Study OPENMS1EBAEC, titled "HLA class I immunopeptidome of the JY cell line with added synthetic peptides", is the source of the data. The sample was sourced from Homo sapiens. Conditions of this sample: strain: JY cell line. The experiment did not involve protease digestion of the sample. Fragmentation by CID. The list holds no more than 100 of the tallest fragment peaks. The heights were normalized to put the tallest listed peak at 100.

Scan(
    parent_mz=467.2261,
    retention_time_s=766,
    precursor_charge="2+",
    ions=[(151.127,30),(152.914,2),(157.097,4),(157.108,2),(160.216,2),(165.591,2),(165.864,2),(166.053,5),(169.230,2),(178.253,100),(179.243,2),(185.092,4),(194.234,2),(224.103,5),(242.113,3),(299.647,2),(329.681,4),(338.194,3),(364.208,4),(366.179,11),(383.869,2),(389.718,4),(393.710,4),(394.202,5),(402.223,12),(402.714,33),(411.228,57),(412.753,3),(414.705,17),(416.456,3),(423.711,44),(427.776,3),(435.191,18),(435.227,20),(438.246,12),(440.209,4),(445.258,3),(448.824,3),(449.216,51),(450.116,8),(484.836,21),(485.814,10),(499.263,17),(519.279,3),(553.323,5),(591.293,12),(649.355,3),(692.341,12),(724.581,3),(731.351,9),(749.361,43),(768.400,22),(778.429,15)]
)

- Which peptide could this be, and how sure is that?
  SPGTRPTAM(ox)
Probability: 0.99

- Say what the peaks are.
  423.711,y8++
749.361,y7
768.400,b8
435.227,precursor-CH4SO++
435.191,y4
414.705,y8-H2O++
499.263,b5
692.341,y6
591.293,y5
366.179,y7-H2O++
731.351,y7-H2O
166.053,y1
224.103,b3-H2O
185.092,b2
157.097,a2
242.113,b3

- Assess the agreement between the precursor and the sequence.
  Compared with the calculated m/z (467.2266), the error amounts to -1.0 ppm.